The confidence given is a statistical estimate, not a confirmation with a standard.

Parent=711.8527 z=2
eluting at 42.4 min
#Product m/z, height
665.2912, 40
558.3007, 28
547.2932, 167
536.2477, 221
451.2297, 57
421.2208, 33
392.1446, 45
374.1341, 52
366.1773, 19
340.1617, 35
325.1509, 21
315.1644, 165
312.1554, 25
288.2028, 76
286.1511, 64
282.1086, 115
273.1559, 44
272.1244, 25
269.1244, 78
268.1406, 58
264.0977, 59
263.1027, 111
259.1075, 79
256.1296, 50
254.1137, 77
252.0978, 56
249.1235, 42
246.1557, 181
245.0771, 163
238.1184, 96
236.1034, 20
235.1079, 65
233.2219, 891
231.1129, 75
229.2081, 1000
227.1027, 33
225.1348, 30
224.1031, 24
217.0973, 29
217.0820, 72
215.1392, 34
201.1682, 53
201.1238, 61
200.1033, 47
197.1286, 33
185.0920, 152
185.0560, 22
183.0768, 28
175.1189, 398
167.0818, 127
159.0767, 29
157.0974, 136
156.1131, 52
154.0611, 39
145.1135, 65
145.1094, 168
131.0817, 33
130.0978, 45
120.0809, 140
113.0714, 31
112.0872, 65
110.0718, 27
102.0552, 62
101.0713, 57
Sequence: [iTRAQ4plex]-EFDELSPSAQR
ID confidence: 99%
Mods: an iTRAQ 4-plex tag on the N-terminus
Formula: C58[13C]3H95N16[15N]O22
Calculated mass: 1421.6909 Da
Precursor mass error: -0.0 ppm
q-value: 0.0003
Protein match: Sarcoplasmic/endoplasmic reticulum calcium ATPase 2 (Atp2a2, O55143)
Location: 656-666
Measured neutral mass: 1421.691 Da
Interpreted peaks: [(101.0713, "imm Q"), (102.0552, "imm E"), (112.0872, "imm R-NH3"), (120.0809, "imm F"), (145.1094, "intact tag"), (175.1189, "y1"), (246.1557, "a1"), (286.1511, "y2-NH3"), (421.2208, "b2"), (536.2477, "b3"), (558.3007, "y5"), (665.2912, "b4")]

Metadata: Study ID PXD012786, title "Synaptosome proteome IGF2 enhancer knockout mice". The sample was prepared from Mus musculus. Striatal synaptosomes isolated by sucrose gradient, run briefly into SDS-PAGE, in-gel trypsin digestion, iTRAQ 4-plex labelling, high-pH reverse-phase fractionation (8 fractions), nano-LC-MS/MS on Q Exactive HF-X, data-dependent acquisition. Recorded for this sample: strain: 129S1 background; material: striatal synaptosomes; itraq channels: wild type and Igf2 enhancer knockout striatum pools. Proteolysis: trypsin.